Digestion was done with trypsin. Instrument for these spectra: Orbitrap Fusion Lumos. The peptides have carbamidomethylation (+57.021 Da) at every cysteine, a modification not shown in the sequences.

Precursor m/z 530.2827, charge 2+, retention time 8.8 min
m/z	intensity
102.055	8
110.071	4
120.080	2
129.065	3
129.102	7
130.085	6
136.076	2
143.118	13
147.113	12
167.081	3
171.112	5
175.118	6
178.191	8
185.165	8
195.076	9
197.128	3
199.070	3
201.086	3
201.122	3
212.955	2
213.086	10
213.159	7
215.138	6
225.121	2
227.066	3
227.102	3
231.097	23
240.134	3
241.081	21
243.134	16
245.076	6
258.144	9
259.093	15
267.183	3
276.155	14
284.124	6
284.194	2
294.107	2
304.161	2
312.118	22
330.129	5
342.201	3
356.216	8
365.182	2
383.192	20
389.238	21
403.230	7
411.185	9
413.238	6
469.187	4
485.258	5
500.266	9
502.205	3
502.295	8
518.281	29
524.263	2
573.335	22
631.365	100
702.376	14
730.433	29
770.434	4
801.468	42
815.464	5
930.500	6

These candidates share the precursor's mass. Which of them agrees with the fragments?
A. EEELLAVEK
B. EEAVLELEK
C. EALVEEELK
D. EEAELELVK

Answer: B
The number of matched b and y ions is 5 for A, 9 for B, 6 for C and 6 for D.

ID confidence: confident
Ions assigned: y1 = 147.11; y2 = 276.16; y3 = 389.24; y4 = 518.28; y5 = 631.37; y6 = 730.43; y7 = 801.47; b2 = 259.09; b3 = 330.13; y1-H2O = 129.10; y1-NH3 = 130.09; y2-H2O = 258.14; y4-H2O = 500.27; b2-H2O = 241.08; b3-H2O = 312.12; b4-H2O = 411.19; a1 = 102.06; a2 = 231.10; int AV-CO = 143.12; int AV = 171.11; int VL-CO = 185.17; int EA = 201.09; int VL = 213.16; int LE-CO = 215.14; int LE-H2O = 225.12; int LE = 243.13; int AVL = 284.19; int VLE = 342.20; int LEL = 356.22; int EAVL = 413.24; int LELE = 485.26
Further peaks fit a co-eluting peptide: EDLEAVVER (2+), giving y1 = 175.12; b2 = 245.08; y2 = 304.16; y3 = 403.23; y4 = 502.30; y5 = 573.34; y6 = 702.38; y7 = 815.46